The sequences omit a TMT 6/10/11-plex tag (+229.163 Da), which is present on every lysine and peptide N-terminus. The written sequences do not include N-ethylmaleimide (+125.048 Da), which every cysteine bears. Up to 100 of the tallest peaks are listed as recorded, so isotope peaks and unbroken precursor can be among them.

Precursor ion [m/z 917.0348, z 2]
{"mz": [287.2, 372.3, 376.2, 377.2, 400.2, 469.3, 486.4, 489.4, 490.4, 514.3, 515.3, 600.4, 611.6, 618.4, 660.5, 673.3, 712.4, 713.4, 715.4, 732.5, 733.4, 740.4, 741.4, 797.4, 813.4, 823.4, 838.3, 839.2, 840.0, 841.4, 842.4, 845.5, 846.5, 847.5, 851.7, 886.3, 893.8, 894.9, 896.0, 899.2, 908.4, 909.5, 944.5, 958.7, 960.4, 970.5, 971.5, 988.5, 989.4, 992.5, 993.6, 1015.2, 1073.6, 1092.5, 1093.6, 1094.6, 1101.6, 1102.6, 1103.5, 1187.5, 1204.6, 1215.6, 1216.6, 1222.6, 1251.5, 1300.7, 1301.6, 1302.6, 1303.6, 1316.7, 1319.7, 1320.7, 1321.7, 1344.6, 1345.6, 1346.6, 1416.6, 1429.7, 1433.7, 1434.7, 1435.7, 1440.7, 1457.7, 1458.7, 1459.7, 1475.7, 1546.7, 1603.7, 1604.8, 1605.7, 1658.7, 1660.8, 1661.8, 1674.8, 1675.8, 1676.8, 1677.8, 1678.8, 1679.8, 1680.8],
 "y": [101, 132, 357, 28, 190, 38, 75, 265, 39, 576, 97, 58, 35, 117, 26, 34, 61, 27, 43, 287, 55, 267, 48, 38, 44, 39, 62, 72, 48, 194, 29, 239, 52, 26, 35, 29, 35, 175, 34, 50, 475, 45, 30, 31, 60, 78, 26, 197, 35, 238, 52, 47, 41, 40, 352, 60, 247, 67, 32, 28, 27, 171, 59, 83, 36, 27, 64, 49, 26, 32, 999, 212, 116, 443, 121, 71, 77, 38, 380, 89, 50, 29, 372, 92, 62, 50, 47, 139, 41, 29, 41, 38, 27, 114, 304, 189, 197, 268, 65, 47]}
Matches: {"GINPETFLNEIK": "near certain"}
PTMs: only the fixed ones
Protein match: Integrin alpha-11 (Itga11, P61622)
Position in protein: 307-318
Species: Mus musculus
Ions assigned:
- y1, 376.2
- y2, 489.4
- y3, 618.4
- y4, 732.5
- y5, 845.5
- y6, 992.5
- y7, 1093.6
- y8, 1222.6
- y9, 1319.7
- y10, 1433.7
- y11, 1546.7
- b1, 287.2
- b2, 400.2
- b3, 514.3
- b5, 740.4
- b6, 841.4
- b7, 988.5
- b8, 1101.6
- b9, 1215.6
- b10, 1344.6
- b11, 1457.7
- y3-H2O, 600.4
- y4-NH3, 715.4
- y8-H2O, 1204.6
- y9-H2O, 1301.6
- y10-NH3, 1416.6
- b6-H2O, 823.4
- b7-H2O, 970.5
- b11-NH3, 1440.7
- a2, 372.3
- a3, 486.4
- a5, 712.4
- a8, 1073.6
- a10, 1316.7
- parent-H2O²⁺, 908.4
- y1 isotope, 377.2
- y2 isotope, 490.4
- b3 isotope, 515.3
- y4 isotope, 733.4
- b5 isotope, 741.4
- b6 isotope, 842.4
- y5 isotope, 846.5
- b7 isotope, 989.4
- y6 isotope, 993.6
- y7 isotope, 1094.6
- b8 isotope, 1102.6
- b9 isotope, 1216.6
- y9 isotope, 1320.7
- b10 isotope, 1345.6
- y10 isotope, 1434.7
- b11 isotope, 1458.7

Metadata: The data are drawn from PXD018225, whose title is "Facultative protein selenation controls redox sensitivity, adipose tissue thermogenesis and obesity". The sample was taken from Mus musculus. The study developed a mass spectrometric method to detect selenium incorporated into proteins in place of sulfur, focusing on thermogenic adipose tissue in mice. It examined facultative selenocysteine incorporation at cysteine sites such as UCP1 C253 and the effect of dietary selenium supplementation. The protein sample was treated with trypsin for digestion. The mass spectrometer used was LTQ Orbitrap Velos, with CID as the fragmentation method. Fragment masses are of low resolution, good to about 0.5 m/z.